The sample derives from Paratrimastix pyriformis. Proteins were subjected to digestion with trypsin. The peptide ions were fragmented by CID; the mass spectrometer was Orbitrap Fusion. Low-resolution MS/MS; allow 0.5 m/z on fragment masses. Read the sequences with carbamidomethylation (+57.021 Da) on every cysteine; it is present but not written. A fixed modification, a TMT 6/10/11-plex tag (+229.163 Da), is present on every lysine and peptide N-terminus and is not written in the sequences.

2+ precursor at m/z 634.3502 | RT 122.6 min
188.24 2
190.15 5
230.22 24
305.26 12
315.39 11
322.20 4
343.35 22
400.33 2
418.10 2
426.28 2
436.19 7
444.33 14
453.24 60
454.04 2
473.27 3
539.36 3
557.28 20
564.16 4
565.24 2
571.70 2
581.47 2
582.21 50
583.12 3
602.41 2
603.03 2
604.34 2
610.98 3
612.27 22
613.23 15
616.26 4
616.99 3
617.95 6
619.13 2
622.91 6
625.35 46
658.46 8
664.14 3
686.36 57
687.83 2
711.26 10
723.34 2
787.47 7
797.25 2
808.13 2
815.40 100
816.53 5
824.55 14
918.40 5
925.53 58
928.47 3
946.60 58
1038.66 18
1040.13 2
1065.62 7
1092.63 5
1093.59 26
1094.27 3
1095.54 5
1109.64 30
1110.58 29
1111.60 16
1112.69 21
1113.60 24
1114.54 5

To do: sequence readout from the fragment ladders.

Precursor m/z 634.3502, charge 2+, neutral mass 1266.686 Da.

For the y series, read from the C-terminus and start from water plus a proton (19.018):
y2 322.20: +303.18 = a gap that fits F + R, or M(+15.99) + R (order open)
y3 453.24: +131.04 = M
y4 582.21: +128.97 = E
y5 711.26: +129.05 = E
y6 824.55: +113.29 = L/I
y7 925.53: +100.98 = T
Mass difference, last y ion to MH+: 342.16 = L/I with the terminal +229.16

b ions read from the N-terminal end; the starting point is a proton (1.007):
b1 343.35: +342.34 = L/I with the terminal +229.16
b2 444.33: +100.98 = T
b3 557.28: +112.95 = L/I
b4 686.36: +129.08 = E
b5 815.40: +129.04 = E
b6 946.60: +131.20 = M
b7 1093.59: +146.99 = F
Step from the last b ion to MH+ less water: 156.09 = R

The matched peptide is LTLEEMFR, calculated mass 1266.684 Da. Note that the steps do not separate L from I.

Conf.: 99%
Assigned peaks:
b_5: 815.40
y_3: 453.24
b_6: 946.60
y_7: 925.53
b_4: 686.36
y_4: 582.21
parent-18^2+: 625.35
b_7: 1093.59
b_1: 343.35
b_3: 557.28
y_6: 824.55
b_2: 444.33
y_2-17: 305.26
a_1: 315.39
y_5: 711.26
a_4: 658.46
a_7: 1065.62
a_5: 787.47
y_3-17: 436.19
b_5 isotope: 816.53
y_2: 322.20
y_4-18: 564.16
y_4 isotope: 583.12
b_6-18: 928.47
b_3-18: 539.36
b_2-18: 426.28